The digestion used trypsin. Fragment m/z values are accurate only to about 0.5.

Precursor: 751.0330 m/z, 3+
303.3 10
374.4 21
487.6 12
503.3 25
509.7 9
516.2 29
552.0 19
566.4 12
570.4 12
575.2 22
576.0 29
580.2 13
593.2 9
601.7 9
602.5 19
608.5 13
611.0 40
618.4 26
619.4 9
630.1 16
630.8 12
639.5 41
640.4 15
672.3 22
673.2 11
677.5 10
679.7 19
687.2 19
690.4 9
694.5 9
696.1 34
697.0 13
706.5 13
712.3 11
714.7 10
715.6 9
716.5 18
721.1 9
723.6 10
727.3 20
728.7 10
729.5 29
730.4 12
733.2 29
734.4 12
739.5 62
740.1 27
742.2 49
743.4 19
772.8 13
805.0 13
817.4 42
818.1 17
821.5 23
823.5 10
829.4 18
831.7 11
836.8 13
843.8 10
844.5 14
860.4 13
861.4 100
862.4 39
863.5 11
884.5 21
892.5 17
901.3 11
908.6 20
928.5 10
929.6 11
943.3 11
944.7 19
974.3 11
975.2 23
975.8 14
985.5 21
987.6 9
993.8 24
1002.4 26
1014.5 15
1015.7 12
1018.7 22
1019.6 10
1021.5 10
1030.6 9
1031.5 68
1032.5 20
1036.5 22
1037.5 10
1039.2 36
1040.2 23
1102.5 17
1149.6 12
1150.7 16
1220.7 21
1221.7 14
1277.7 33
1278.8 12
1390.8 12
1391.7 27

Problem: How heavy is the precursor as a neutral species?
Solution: The value is 2250.077 Da, the product of (m/z − 1.00728) and 3.

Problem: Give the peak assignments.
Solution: 303.3 = y2 | 374.4 = y3 or y6++ | 503.3 = y4 | 552.0 = y10++ | 608.5 = y11++ | 611.0 = b11++ | 618.4 = y5 | 619.4 = y5 iso1 | 639.5 = b12++ | 690.4 = b6-H2O | 696.1 = b13++ | 772.8 = y14++ | 817.4 = b15++ | 821.5 = b7 | 836.8 = y15++ | 861.4 = y7 | 862.4 = y7 iso1 | 975.2 = b18++ | 1014.5 = y9-NH3 | 1015.7 = y9-NH3 iso1 | 1031.5 = y9 | 1032.5 = y9 iso1 | 1036.5 = b9 | 1037.5 = b9 iso1 | 1039.2 = b19++ | 1102.5 = y10 | 1149.6 = b10 | 1220.7 = b11 | 1221.7 = b11 iso1 | 1277.7 = b12 | 1278.8 = b12 iso1 | 1390.8 = b13

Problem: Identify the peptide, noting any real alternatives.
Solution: TFTTEQLSQLAGINEDEAQR
Confidence: firm, 99%

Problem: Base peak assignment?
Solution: m/z 861.4 is due to y7, that is, the last 7 residues (NEDEAQR), charge 1+.